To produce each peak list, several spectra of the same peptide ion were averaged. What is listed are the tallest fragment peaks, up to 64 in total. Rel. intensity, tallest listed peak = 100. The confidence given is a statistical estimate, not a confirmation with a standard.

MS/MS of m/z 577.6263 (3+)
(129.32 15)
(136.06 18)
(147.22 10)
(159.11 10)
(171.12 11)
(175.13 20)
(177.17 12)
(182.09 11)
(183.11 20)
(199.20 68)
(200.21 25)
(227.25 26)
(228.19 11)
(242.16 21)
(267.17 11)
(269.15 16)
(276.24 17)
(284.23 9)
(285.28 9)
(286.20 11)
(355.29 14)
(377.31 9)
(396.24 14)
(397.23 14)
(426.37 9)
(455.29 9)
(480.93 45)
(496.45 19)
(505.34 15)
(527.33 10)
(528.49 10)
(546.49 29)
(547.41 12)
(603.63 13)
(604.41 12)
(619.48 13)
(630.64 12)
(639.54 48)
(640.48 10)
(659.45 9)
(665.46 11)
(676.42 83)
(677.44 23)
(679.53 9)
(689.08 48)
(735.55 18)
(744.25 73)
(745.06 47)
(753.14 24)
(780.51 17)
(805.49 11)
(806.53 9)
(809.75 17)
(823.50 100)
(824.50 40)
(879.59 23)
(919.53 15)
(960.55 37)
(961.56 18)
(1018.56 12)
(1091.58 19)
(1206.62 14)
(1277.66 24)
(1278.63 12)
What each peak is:
823.50 y8
676.42 y7
199.20 a2
639.54 y12^2+
689.08 y13^2+
480.93 y9^2+
824.50 y8 13C
960.55 y9
546.49 y10^2+
227.25 b2
1277.66 y12
753.14 y14^2+
677.44 y7 13C
175.13 y1
1091.58 y10
961.56 y9 13C
809.75 y15^2+
276.24 y2
505.34 y5
1206.62 y11
355.29 b3
619.48 y6
1278.63 y12 13C
805.49 y8-H2O
528.49 b9^2+
377.31 y3
426.37 a4
Peptide: ILQVADMHFGNGATTR (99%)
Mods: none | Theoretical neutral mass: 1729.8570 Da | Explained intensity: 57% | Cleavages seen: 14 of 15 | Order taken from the database: G12-A13

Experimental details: The sample analysed here came from Zea mays. MS2 fragmentation method: HCD. Expect fragment mass errors of up to 0.5 m/z.